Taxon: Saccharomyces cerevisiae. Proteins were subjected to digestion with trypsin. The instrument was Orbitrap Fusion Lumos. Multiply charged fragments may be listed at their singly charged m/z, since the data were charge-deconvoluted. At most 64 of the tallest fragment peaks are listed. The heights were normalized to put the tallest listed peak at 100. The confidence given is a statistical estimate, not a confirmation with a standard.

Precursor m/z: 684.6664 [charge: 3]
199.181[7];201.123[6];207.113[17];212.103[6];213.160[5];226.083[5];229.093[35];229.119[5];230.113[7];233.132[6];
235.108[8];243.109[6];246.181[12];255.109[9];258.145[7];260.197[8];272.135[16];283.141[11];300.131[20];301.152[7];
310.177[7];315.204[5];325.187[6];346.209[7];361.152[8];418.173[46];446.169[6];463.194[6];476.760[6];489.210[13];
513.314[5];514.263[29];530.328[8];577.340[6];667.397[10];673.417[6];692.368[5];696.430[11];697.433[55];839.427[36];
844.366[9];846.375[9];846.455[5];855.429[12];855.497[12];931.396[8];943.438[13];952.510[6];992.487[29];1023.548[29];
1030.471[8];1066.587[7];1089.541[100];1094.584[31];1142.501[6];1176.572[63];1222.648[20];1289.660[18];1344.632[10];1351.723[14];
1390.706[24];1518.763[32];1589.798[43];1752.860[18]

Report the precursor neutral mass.
(m/z − 1.00728) × 3 = 2050.977 Da.

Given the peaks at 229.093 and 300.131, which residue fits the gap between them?
Observed 71.038, residue mass 71.037, matched to alanine (A).

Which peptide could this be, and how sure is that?
GGNAYAGATISPHYDSMLVK, 99%

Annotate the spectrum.
201.123 int. IS
207.113 int. AY-CO
212.103 int. GAT-H2O
213.160 int. LV
229.093 b3
230.113 int. GAT
235.108 int. AY
243.109 int. GNA
246.181 y2
272.135 a4
300.131 b4
301.152 int. AGAT
446.169 b5-NH3
463.194 b5
577.340 y5
692.368 y6
855.429 y7
992.487 y8
1089.541 y9
1176.572 y10
1289.660 y11
1390.706 y12
1518.763 y14
1589.798 y15
1752.860 y16

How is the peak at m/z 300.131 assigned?
That peak, m/z 300.131, is b4: the first 4 residues (GGNA), charge 1+.